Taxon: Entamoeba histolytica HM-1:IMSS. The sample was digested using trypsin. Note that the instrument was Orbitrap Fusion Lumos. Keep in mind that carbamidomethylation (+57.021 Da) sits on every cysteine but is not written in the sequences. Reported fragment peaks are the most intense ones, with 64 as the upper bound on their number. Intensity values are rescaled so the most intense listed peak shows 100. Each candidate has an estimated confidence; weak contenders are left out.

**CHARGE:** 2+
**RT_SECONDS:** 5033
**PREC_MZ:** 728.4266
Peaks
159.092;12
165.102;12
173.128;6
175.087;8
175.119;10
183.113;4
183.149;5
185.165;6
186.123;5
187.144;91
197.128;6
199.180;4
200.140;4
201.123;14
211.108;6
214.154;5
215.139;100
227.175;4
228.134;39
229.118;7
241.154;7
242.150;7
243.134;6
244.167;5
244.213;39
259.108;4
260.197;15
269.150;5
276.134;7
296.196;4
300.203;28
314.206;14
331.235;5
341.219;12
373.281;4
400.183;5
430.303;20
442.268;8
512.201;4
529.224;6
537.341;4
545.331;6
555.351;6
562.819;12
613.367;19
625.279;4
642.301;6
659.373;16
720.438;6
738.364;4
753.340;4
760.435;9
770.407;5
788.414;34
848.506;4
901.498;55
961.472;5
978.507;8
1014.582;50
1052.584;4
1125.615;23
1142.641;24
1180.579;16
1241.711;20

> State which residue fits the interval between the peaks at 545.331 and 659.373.
With a residue mass of 114.043, asparagine (N) matches the gap of 114.042.

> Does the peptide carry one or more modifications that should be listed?
No, none.

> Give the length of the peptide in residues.
Number of residues: 13.

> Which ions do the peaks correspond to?
m/z 260.197: y2 +IK
m/z 373.281: y3 +I
m/z 430.303: y4 +G
m/z 545.331: y5 +D
m/z 659.373: y6 +N
m/z 788.414: y7 +E
m/z 901.498: y8 +L
m/z 1014.582: y9 +L
m/z 1142.641: y10 +Q
m/z 1241.711: y11 +V
m/z 215.139: b2 +TL
m/z 314.206: b3 +V
m/z 442.268: b4 +Q
m/z 555.351: b5 +L
m/z 770.407: y7-H2O
m/z 1125.615: y10-NH3
m/z 562.819: y10-H2O^2
m/z 197.128: b2-H2O
m/z 296.196: b3-H2O
m/z 537.341: b5-H2O
m/z 187.144: a2
m/z 199.180: internal-LL-CO
m/z 200.140: internal-VQ-CO
m/z 214.154: internal-QL-CO
m/z 227.175: internal-LL
m/z 228.134: internal-VQ
m/z 242.150: internal-QL
m/z 243.134: internal-LE
m/z 341.219: internal-LVQ
m/z 400.183: internal-NDGI

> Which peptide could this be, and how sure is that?
TLVQLLENDGIIK (prob. 0.99)

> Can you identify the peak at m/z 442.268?
m/z 442.268: b4, the first 4 residues (TLVQ), charge 1+.

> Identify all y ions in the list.
y2, y3, y4, y5, y6, y7, y8, y9, y10 and y11.